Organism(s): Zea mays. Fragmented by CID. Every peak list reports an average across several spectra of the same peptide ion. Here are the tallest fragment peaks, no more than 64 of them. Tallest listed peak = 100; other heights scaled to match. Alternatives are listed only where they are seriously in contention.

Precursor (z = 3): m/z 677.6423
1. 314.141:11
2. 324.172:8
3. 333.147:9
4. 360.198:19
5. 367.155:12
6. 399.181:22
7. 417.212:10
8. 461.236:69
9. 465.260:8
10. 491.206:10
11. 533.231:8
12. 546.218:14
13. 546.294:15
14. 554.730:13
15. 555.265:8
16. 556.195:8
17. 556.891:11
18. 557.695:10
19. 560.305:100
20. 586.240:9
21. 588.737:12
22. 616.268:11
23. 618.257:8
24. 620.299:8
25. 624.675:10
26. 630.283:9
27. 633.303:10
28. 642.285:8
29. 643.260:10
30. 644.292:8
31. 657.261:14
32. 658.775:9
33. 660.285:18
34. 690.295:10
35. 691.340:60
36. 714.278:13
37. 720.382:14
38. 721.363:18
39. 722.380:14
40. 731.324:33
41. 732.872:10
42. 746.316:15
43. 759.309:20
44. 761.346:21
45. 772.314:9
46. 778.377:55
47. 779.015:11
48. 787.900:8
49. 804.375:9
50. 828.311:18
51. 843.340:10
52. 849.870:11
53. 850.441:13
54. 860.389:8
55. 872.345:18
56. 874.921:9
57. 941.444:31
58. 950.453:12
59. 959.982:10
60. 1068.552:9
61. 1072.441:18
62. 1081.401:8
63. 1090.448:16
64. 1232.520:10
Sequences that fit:
  AFNPTQ(deam)AEETYSMVTANR: fairly high, 85%
  AFN(deam)PTQAEETYSMVTANR: very low, 15%
Too few site-determining ions to place the modification firmly.
Chemical formula: C86H131N23O32S; Order not fixed by the main ion series: A1-N3, P4-Q6, E8-T10, A16-R18
Identified fragments (best match):
  333.147 b_3
  360.198 y_3
  399.181 internal PTQ(deam)A
  461.236 y_4
  560.305 y_5
  642.285 b_6-H2O
  643.260 b_6-NH3
  657.261 internal PTQ(deam)AEE
  660.285 b_6
  691.340 y_6
  714.278 b_7-NH3
  731.324 b_7
  761.346 y_7-NH3
  778.377 y_7
  843.340 b_8-NH3
  849.870 y_15++
  941.444 y_8
  1072.441 b_10-H2O
  1090.448 b_10